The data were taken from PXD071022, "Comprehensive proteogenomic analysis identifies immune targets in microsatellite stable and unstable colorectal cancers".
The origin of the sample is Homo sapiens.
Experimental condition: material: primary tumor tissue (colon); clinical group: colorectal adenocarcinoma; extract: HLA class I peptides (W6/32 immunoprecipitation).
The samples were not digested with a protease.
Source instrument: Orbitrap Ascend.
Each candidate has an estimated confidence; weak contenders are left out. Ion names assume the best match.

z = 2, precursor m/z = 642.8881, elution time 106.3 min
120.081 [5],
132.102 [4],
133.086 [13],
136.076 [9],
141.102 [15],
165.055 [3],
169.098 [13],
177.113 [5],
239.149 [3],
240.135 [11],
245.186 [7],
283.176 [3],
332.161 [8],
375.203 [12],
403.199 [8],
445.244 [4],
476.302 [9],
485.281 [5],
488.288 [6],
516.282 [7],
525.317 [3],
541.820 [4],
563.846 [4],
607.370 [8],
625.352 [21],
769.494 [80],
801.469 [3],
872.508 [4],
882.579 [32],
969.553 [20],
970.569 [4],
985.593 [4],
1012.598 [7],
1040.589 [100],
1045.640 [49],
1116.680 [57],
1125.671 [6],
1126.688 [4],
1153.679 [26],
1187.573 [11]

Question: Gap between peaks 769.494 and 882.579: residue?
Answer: The distance between the peaks is 113.085, which fits the residue mass of leucine or isoleucine (L/I), 113.084.

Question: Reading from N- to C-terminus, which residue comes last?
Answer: Leucine or isoleucine, L/I.

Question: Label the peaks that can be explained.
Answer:
m/z 132.102: y1 +L
m/z 245.186: y2 +I
m/z 769.494: y7
m/z 882.579: y8 +L
m/z 1045.640: y9 +Y
m/z 1116.680: y10 +A
m/z 607.370: y11(2+) +P
m/z 169.098: b2 +AP
m/z 240.135: b3 +A
m/z 403.199: b4 +Y
m/z 516.282: b5 +L
m/z 969.553: b9
m/z 485.281: b9(2+)
m/z 1040.589: b10 +A
m/z 1153.679: b11 +I
m/z 141.102: a2
m/z 375.203: a4
m/z 488.288: a5
m/z 1012.598: a10
m/z 332.161: PAY internal
m/z 445.244: PAYL internal
m/z 525.317: PRSLA internal
m/z 136.076: Y immonium

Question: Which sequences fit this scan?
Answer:
1) APAYLPRSLAIL - 0.99

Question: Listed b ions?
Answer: b2, b3, b4, b5, b9, b10 and b11.